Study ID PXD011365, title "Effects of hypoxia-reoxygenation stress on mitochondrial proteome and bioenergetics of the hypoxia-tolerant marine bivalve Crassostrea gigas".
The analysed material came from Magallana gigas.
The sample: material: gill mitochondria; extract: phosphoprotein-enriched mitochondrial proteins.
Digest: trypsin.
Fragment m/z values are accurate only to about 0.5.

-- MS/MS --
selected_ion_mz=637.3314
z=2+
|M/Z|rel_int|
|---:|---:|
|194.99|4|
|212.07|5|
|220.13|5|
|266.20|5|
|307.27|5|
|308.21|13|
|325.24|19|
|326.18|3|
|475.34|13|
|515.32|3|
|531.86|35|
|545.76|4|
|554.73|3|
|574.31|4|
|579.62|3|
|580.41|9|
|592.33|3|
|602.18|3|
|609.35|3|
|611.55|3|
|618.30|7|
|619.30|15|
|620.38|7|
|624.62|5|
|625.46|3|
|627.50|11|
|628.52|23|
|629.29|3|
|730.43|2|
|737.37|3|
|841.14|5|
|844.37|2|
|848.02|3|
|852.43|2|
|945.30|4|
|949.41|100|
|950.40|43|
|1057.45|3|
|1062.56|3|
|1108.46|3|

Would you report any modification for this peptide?
No, none to report.

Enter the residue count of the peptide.
It has 11 residues.

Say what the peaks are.
ion	m/z
y5+	574.31
y6+ +Y	737.37
y7+ +D	852.43
y8+ +P	949.41
y8++	475.34
y9+ +L	1062.56
y9++	531.86
y10++ +P	580.41
b2+ +NP	212.07
b3+ +L	325.24
b2-NH3+	194.99
b3-H2O+	307.27
b3-NH3+	308.21
precursor-H2O++	628.52
y8+ M+1	950.40

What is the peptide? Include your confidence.
NPLPDYSQLAR
Match confidence: confident
Lower-ranked matches: nothing close

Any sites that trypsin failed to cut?
Count: 0.

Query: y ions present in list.
y5, y6, y7, y8, y9 and y10.